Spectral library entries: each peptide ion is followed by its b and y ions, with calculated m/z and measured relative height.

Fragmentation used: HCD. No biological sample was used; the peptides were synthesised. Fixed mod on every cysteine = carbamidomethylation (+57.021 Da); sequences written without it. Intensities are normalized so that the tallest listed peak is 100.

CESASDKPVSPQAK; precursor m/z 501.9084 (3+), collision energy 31
(607.822 100) = y12++
(726.414 92) = y7
(363.711 46) = y7++
(530.293 38) = y5
(528.788 36) = y10++
(147.113 34) = y1
(443.261 33) = y4
(290.081 30) = b2
(564.306 17) = y11++
(672.344 16) = y13++
(377.113 11) = b3
(427.758 8) = y8++

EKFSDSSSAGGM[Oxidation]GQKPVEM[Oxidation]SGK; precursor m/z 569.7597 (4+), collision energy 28
(669.313 100) = y13++
(704.832 43) = y14++
(748.348 32) = y15++
(570.598 16) = b17+++
(640.802 13) = y12++
(470.223 13) = y14+++
(538.774 9) = y10++
(446.544 6) = y13+++
(499.234 6) = y15+++
(612.292 5) = y11++
(781.336 5) = b7
(868.368 5) = b8
(791.864 5) = y16++
(694.304 4) = b6
(438.202 4) = y4
(607.272 4) = b5
(557.255 3) = y17+++
(567.244 3) = y5
(528.245 3) = y16+++
(408.530 2) = y11+++
(427.537 2) = y12+++
(291.166 2) = y3
(434.688 2) = b8++
(446.234 2) = y8++
(891.460 2) = y8
(391.172 1) = b7++
(204.134 1) = y2
(347.656 1) = b6++
(284.126 1) = y5++
(147.113 1) = y1
(258.145 1) = b2

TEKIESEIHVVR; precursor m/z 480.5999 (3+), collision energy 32
(510.315 100) = y4
(373.256 81) = y3
(255.661 73) = y4++
(605.351 68) = y10++
(839.473 59) = y7
(541.304 53) = y9++
(968.516 52) = y8
(484.762 40) = y8++
(231.098 35) = b2
(623.399 35) = y5
(420.240 30) = y7++
(175.119 30) = y1
(312.203 29) = y5++
(274.187 24) = y2
(1081.600 19) = y9
(817.394 15) = b7
(472.277 14) = b4
(752.441 10) = y6
(409.201 7) = b7++
(534.272 7) = b9++
(930.478 6) = b8
(601.319 5) = b5
(669.872 4) = y11++
(688.351 4) = b6
(359.193 4) = b3
(376.724 3) = y6++

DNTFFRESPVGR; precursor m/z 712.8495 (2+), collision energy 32
(655.336 100) = y11++
(515.294 17) = y5
(175.119 17) = y1
(230.077 12) = b2
(644.336 12) = y6
(331.125 11) = b3
(428.262 9) = y4
(997.437 8) = b8
(1250.580 7) = b11
(910.405 6) = b7
(1193.559 5) = b10
(232.140 4) = y2
(781.363 3) = b6
(598.315 3) = y10++
(547.791 3) = y9++
(474.257 2) = y8++
(478.193 2) = b4
(400.722 1) = y7++

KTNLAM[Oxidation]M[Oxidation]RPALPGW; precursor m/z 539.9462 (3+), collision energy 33
(359.171 100) = y3
(630.334 99) = b11++
(205.097 60) = y1
(573.792 49) = b10++
(262.119 40) = y2
(707.371 30) = b13++
(489.747 6) = b8++
(230.150 5) = b2
(528.314 5) = b5
(457.277 4) = b4
(678.860 3) = b12++
(538.273 3) = b9++
(344.193 3) = b3
(472.255 2) = y4
(640.345 1) = y6
(264.661 1) = b5++

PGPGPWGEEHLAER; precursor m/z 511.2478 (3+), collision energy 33
(640.805 100) = y11++
(612.294 89) = y10++
(155.081 81) = b2
(717.842 67) = y13++
(689.331 60) = y12++
(940.448 50) = y8
(375.199 44) = y3
(488.283 40) = y4
(175.119 28) = y1
(625.342 28) = y5
(563.767 26) = y9++
(313.174 24) = y5++
(470.728 21) = y8++
(309.156 19) = b4
(754.384 18) = y6
(1126.528 15) = y9
(1280.602 13) = y11
(883.427 12) = y7
(522.730 9) = b10++
(252.134 9) = b3
(907.394 7) = b9
(1223.580 6) = y10
(304.162 6) = y2
(778.352 6) = b8
(377.696 6) = y6++
(406.208 3) = b5
(592.288 3) = b6
(649.309 3) = b7

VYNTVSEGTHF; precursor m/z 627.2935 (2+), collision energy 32
(677.289 100) = y6
(303.145 55) = y2
(166.086 50) = y1
(991.448 48) = y9
(461.214 35) = y4
(263.139 34) = b2
(776.357 30) = y7

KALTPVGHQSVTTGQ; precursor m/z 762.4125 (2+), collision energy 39
(147.076 100) = y1
(204.098 62) = y2
(305.146 23) = y3
(414.271 20) = b4
(606.304 20) = y12++
(510.285 19) = b10++
(313.223 17) = b3
(466.769 14) = b9++
(200.139 13) = b2
(804.473 12) = b8
(667.414 12) = b7
(406.193 9) = y4
(402.740 9) = b8++

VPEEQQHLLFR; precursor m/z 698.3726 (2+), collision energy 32
(648.838 100) = y10++
(1199.617 18) = y9
(685.414 15) = y5
(1070.574 14) = y8
(941.532 13) = y7
(813.473 11) = y6
(435.271 10) = y3
(548.355 9) = y4
(600.312 8) = y9++
(1296.670 7) = y10
(175.119 7) = y1
(322.187 6) = y2
(535.791 6) = y8++
(197.128 5) = b2
(455.214 2) = b4
(583.272 2) = b5
(1074.558 2) = b9
(326.171 2) = b3
(961.474 2) = b8
(848.390 2) = b7
(711.331 1) = b6
(1221.626 1) = b10

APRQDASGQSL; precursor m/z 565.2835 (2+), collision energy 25
(911.433 100) = b9
(219.134 83) = y2
(499.736 68) = b10++
(456.220 66) = b9++
(726.353 32) = b7
(639.321 29) = b6
(783.374 25) = b8
(568.284 14) = b5
(529.765 9) = y10++
(132.102 9) = y1
(998.465 8) = b10
(347.193 6) = y3
(392.191 5) = b8++
(453.257 5) = b4
(404.214 5) = y4
(325.198 4) = b3
(363.680 4) = b7++
(961.470 4) = y9
(562.283 3) = y6
(805.369 2) = y8
(677.310 2) = y7
(169.097 1) = b2

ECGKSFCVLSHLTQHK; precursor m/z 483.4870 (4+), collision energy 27
(547.956 100) = y14+++
(482.272 65) = y8++
(611.822 58) = y10++
(531.806 57) = y9++
(728.872 26) = y12++
(425.730 26) = y7++
(147.113 22) = y1
(601.299 17) = y15+++
(513.278 14) = y4
(382.214 14) = y6++
(595.612 13) = b15+++
(626.362 12) = y5
(408.217 9) = y10+++
(850.453 8) = y7
(528.949 5) = y13+++
(685.356 5) = y11++
(284.172 5) = y2
(457.240 5) = y11+++
(763.421 4) = y6
(290.081 4) = b2
(963.537 4) = y8
(313.685 3) = y5++
(824.385 2) = b14++
(412.230 2) = y3
(486.250 2) = y12+++
(321.851 2) = y8+++
(354.873 2) = y9+++

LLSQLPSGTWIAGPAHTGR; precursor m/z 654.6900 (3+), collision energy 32
(704.360 100) = y14++
(766.395 88) = y8
(695.358 77) = y7
(879.480 34) = y9
(227.175 30) = b2
(638.337 26) = y6
(1407.713 24) = y14
(1065.559 24) = y10
(760.902 24) = y15++
(442.266 14) = b4
(868.447 10) = y17++
(470.247 9) = y4
(1310.660 8) = y13
(1223.628 7) = y12
(348.183 7) = y7++
(555.350 7) = b5
(333.188 7) = y3
(612.318 6) = y12++
(655.834 5) = y13++
(319.672 5) = y6++
(383.701 4) = y8++
(1166.607 4) = y11
(314.207 4) = b3
(533.283 4) = y10++
(175.119 4) = y1
(440.243 2) = y9++
(235.627 2) = y4++
(1083.583 1) = b10
(541.284 1) = y5
(897.504 1) = b9
(232.140 1) = y2